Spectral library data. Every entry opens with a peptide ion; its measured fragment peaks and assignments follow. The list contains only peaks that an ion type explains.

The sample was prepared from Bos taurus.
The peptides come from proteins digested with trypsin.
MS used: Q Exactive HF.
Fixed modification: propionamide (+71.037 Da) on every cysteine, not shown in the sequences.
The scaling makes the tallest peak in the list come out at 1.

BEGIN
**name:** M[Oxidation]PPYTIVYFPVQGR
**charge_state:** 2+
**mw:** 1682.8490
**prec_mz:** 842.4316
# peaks
'1439.750' '0.69' [y12+]
'1342.717' '0.26' [y11+]
'1179.651' '0.56' [y10+]
'1078.592' '0.36' [y9+]
'965.507' '1.00' [y8+]
'866.448' '0.82' [y7+]
'769.419' '0.44' [y13++ isotope]
'768.916' '0.35' [y13++]
'703.386' '0.46' [y6+]
'556.320' '0.65' [y5+]
'505.208' '0.18' [b4+]
'441.213' '0.18' [b4-CH4SO+]
'362.171' '0.20' [internal-PYT]
'344.161' '0.20' [internal-PYT-H2O]
'261.123' '0.18' [internal-PY]
'233.127' '0.28' [internal-PY-CO]
'217.101' '0.64' [a2+]
'181.097' '0.22' [b2-CH4SO+]
END
Confidence: 0.99